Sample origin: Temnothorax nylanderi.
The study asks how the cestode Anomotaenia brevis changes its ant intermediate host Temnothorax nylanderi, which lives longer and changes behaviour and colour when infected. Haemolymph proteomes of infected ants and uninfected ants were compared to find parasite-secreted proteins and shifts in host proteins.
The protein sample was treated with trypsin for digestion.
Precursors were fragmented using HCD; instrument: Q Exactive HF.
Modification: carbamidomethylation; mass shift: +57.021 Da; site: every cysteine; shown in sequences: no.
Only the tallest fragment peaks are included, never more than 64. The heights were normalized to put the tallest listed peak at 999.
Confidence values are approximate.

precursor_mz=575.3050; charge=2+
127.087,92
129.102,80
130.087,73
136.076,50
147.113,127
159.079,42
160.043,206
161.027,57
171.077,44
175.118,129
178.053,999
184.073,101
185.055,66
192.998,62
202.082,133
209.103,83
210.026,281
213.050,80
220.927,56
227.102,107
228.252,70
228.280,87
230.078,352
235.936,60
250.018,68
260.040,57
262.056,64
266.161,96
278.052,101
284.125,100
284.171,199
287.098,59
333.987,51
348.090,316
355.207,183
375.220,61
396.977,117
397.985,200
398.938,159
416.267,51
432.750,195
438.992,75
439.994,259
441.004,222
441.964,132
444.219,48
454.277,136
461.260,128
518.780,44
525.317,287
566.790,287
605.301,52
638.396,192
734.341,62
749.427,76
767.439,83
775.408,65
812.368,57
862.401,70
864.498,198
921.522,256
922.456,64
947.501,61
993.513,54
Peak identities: y1 +R at 175.12; y3 +QL at 416.27; y6 +TEE at 775.41; y7 +F at 922.46; y8 +A at 993.51; b3 +RAF at 375.22; b5 +TE at 605.30; b6 +E at 734.34; b7 +Q at 862.40; parent-NH3²⁺ at 566.79
Possible peptides:
#1 RAFTEEQLR: 0.90
Modified residues: none | Order not fixed by the main ion series: T4-E5